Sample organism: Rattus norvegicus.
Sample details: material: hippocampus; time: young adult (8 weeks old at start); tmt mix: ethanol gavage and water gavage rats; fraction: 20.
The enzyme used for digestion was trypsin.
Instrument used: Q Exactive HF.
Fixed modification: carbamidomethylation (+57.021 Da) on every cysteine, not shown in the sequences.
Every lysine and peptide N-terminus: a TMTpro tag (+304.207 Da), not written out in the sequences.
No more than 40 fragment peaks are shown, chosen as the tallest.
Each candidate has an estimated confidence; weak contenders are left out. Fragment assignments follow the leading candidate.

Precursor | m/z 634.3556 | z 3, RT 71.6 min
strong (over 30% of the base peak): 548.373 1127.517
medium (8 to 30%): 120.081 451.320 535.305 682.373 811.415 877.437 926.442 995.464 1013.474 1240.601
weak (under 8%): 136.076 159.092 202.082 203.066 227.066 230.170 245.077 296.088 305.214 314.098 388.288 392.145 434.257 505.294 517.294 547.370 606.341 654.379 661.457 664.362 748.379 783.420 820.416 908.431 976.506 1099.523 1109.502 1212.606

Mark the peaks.
451.320: y(1)+; 548.373: y(2)+; 661.457: y(3)+; 434.257: b(1)+; 535.305: b(2)+; 682.373: b(3)+; 811.415: b(4)+; 926.442: b(5)+; 1013.474: b(6)+; 1127.517: b(7)+; 1240.601: b(8)+; 517.294: b(2)-H2O+; 664.362: b(3)-H2O+; 908.431: b(5)-H2O+; 995.464: b(6)-H2O+; 1109.502: b(7)-H2O+; 654.379: a(3)+; 783.420: a(4)+; 1099.523: a(7)+; 1212.606: a(8)+; 202.082: internal SN; 203.066: internal DS; 227.066: internal ED-H2O; 245.077: internal ED; 392.145: internal FED; 120.081: imm(F); 305.214: tag ion

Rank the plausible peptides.
1. ETFEDSNLLPK	secure, 99%

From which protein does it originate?
Asparagine synthetase [glutamine-hydrolyzing] (Asns, P49088), residues 450 to 460.

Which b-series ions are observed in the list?
b1, b2, b3, b4, b5, b6, b7 and b8.

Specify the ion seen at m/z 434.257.
That peak, m/z 434.257, is b(1)+: the first residue (E), charge 1+.

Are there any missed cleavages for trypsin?
Count: 0.